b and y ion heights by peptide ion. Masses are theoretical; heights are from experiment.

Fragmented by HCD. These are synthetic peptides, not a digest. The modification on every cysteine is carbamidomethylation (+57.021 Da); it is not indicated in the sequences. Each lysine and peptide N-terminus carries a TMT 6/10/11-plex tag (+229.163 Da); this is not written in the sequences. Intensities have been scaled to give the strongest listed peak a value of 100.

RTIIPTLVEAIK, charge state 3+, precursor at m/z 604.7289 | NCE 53
193.64:9 (b1^2+);
244.16:35 (b2^2+);
300.71:18 (b3^2+);
357.25:18 (b4^2+);
376.28:100 (y1);
386.27:21 (b1);
405.77:25 (b5^2+);
456.30:17 (b6^2+);
487.32:13 (b2);
489.36:31 (y2);
512.84:6 (b7^2+);
560.40:29 (y3);
600.40:26 (b3);
689.44:16 (y4);
713.49:23 (b4);
788.51:4 (y5);
810.54:2 (b5);
911.59:10 (b6);
1024.67:2 (b7);
1123.74:1 (b8)

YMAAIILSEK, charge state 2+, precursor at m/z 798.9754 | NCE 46
376.28:33 (y1);
393.23:79 (b1);
505.32:9 (y2);
524.27:68 (b2);
592.35:21 (y3);
595.31:87 (b3);
666.35:100 (b4);
705.43:13 (y4);
779.43:38 (b5);
818.52:8 (y5);
892.52:9 (b6);
931.60:1 (y6);
1002.64:2 (y7);
1005.60:2 (b7)

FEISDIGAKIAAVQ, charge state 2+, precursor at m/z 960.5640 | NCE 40
147.08:10 (y1);
246.14:5 (y2);
377.24:42 (b1);
506.28:100 (b2);
619.37:27 (b3);
706.40:13 (b4);
710.42:65 (b9^2+);
766.96:35 (b10^2+);
802.48:42 (b11^2+);
821.42:89 (b5);
838.00:18 (b12^2+);
858.56:7 (y6);
887.53:4 (b13^2+);
929.60:2 (y7);
934.51:16 (b6);
986.62:8 (y8);
991.53:17 (b7);
1062.57:15 (b8);
1099.70:4 (y9);
1214.73:1 (y10);
1301.76:2 (y11);
1419.82:2 (b9)

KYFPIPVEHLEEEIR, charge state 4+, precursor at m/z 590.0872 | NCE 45
175.12:17 (y1);
288.20:20 (y2);
294.22:7 (b1^2+);
375.75:29 (b2^2+);
417.25:5 (y3);
449.28:100 (b3^2+);
463.24:4 (y7^2+);
497.81:19 (b4^2+);
546.29:8 (y4);
554.35:47 (b5^2+);
587.43:5 (b1);
602.88:1 (b6^2+);
652.41:4 (b7^2+);
675.33:15 (y5);
716.93:3 (b8^2+);
750.49:4 (b2);
788.41:16 (y6);
897.56:8 (b3);
925.47:5 (y7);
994.61:1 (b4);
1054.52:3 (y8);
1107.70:4 (b5);
1250.64:2 (y10)

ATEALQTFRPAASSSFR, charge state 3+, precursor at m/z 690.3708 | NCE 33
175.12:54 (y1);
301.21:15 (b1);
402.26:8 (b2);
411.71:8 (y8^2+);
531.30:23 (b3);
563.29:8 (y10^2+);
602.33:54 (b4);
624.35:46 (b9^2+);
654.32:8 (y6);
715.42:38 (b5);
725.36:8 (y7);
743.91:8 (b12^2+);
769.91:23 (y14^2+);
787.43:15 (b13^2+);
822.41:100 (y8);
830.95:15 (b14^2+);
834.43:8 (y15^2+);
874.46:38 (b15^2+);
884.95:23 (y16^2+);
944.53:15 (b7);
948.00:31 (b16^2+)

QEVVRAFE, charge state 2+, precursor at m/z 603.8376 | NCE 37
148.06:19 (y1);
295.13:38 (y2);
358.23:53 (b1);
366.17:4 (y3);
421.26:90 (b5^2+);
456.78:27 (b6^2+);
487.27:71 (b2);
522.27:7 (y4);
530.31:38 (b7^2+);
586.34:100 (b3);
621.34:11 (y5);
685.41:45 (b4);
720.40:40 (y6);
849.45:43 (y7)

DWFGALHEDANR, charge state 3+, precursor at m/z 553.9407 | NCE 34
175.12:12 (y1);
289.16:2 (y2);
345.20:12 (b1);
360.20:34 (y3);
371.17:100 (y6^2+);
427.71:13 (y7^2+);
463.23:4 (y8^2+);
475.23:37 (y4);
491.74:4 (y9^2+);
528.78:13 (b7^2+);
531.28:14 (b2);
565.27:2 (y10^2+);
593.30:7 (b8^2+);
604.27:90 (y5);
650.81:13 (b9^2+);
658.31:3 (y11^2+);
678.34:10 (b3);
686.33:4 (b10^2+);
735.37:48 (b4);
741.33:61 (y6);
743.35:5 (b11^2+);
806.40:86 (b5);
854.41:10 (y7);
919.49:44 (b6);
925.45:2 (y8);
982.47:6 (y9);
1129.54:1 (y10)

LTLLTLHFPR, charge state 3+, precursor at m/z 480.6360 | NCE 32
175.12:11 (y1);
272.17:25 (y2);
278.65:71 (y4^2+);
335.20:13 (y5^2+);
343.25:7 (b1);
385.72:11 (y6^2+);
419.24:64 (y3);
442.26:4 (y7^2+);
444.30:31 (b2);
511.33:7 (b7^2+);
549.33:2 (y9^2+);
556.30:100 (y4);
557.39:79 (b3);
584.87:2 (b8^2+);
669.38:31 (y5);
670.47:46 (b4);
770.43:35 (y6);
771.52:44 (b5);
883.51:6 (y7);
884.60:14 (b6)

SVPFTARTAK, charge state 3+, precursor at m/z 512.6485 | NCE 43
317.20:46 (b1);
376.28:54 (y1);
416.27:100 (b2);
447.31:32 (y2);
494.79:5 (b7^2+);
513.32:46 (b3);
548.36:37 (y3);
560.84:33 (y8^2+);
580.83:4 (b9^2+);
610.37:7 (y9^2+);
660.39:28 (b4);
761.44:7 (b5);
1120.67:5 (y8)

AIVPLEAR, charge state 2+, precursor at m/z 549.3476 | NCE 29
175.12:51 (y1);
246.16:83 (y2);
301.21:29 (b1);
414.29:38 (b2);
513.36:100 (b3);
585.34:39 (y5);
684.40:25 (y6);
723.50:25 (b5);
797.49:30 (y7);
852.54:71 (b6);
923.58:24 (b7)